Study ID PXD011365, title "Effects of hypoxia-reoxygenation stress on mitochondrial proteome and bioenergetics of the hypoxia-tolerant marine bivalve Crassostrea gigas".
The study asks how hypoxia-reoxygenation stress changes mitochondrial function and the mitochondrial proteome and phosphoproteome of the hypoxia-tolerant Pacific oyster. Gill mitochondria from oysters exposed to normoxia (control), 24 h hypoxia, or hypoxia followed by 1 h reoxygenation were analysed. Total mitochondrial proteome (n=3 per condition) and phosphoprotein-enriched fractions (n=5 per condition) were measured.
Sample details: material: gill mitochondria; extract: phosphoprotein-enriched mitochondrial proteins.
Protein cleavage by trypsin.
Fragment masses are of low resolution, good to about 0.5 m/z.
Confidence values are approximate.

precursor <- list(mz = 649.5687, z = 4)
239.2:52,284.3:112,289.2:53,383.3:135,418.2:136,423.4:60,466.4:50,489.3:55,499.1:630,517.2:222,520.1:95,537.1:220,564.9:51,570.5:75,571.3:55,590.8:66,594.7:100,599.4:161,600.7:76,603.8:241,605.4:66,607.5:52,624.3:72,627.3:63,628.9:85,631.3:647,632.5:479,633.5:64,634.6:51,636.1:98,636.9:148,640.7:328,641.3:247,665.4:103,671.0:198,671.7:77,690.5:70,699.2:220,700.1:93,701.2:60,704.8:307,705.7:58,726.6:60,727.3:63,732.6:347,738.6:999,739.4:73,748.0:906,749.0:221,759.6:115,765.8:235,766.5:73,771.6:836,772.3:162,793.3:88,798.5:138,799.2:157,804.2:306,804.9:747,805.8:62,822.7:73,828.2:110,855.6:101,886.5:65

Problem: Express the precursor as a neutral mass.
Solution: Mass (neutral) 2594.246 Da, computed as (m/z − 1.00728) × 4.

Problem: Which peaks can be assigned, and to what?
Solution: 489.3 y4 | 748.0 y14^2+ | 499.1 y14^3+ | 804.9 y15^2+ +N | 537.1 y15^3+ | 855.6 y16^2+ +T | 704.8 y20^3+ | 738.6 y21^3+ +T | 771.6 y22^3+ +V | 284.3 b3 +IAV | 383.3 b4 +V | 886.5 b9 | 793.3 b17^2+ | 671.0 y12^2+ or y19^3+

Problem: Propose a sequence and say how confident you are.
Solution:
#1 IAVVTTDGETNPGGADSYTKEEGKR, 0.99

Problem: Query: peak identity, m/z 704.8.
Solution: The peak at m/z 704.8 belongs to y20^3+, i.e. the last 20 residues (TDGETNPGGADSYTKEEGKR), charge 3+.